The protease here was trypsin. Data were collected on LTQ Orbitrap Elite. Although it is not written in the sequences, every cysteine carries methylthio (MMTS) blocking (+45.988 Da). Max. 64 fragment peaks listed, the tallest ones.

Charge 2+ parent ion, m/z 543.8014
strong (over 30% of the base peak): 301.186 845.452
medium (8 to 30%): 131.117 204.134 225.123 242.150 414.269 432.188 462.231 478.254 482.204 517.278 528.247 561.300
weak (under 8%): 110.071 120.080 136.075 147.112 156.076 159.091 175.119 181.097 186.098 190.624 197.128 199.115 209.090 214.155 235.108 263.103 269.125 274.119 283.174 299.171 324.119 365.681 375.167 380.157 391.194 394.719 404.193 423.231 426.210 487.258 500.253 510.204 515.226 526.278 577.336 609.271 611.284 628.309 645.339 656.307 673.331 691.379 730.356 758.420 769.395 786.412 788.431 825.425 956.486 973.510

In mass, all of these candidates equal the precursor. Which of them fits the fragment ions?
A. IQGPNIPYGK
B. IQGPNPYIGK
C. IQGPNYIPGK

Option C. Matched b and y ions by option: 12 for A, 12 for B and 16 for C.

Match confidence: high
Ion assignments:
y1 +K: 147.112
y2 +G: 204.134
y3 +P: 301.186
y4 +I: 414.269
y5 +Y: 577.336
y6 +N: 691.379
y7 +P: 788.431
y7(2+): 394.719
y8 +G: 845.452
y8(2+): 423.231
y9 +Q: 973.510
y9(2+): 487.258
b2 +IQ: 242.150
b3 +G: 299.171
b6 +PNY: 673.331
b7 +I: 786.412
y3-H2O: 283.174
y9-NH3: 956.486
b2-NH3: 225.123
b6-NH3: 656.307
b7-NH3: 769.395
a2: 214.155
a6: 645.339
a7: 758.420
internal-GPN: 269.125
internal-PNY: 375.167
internal-GPNY: 432.188
immonium Y: 136.075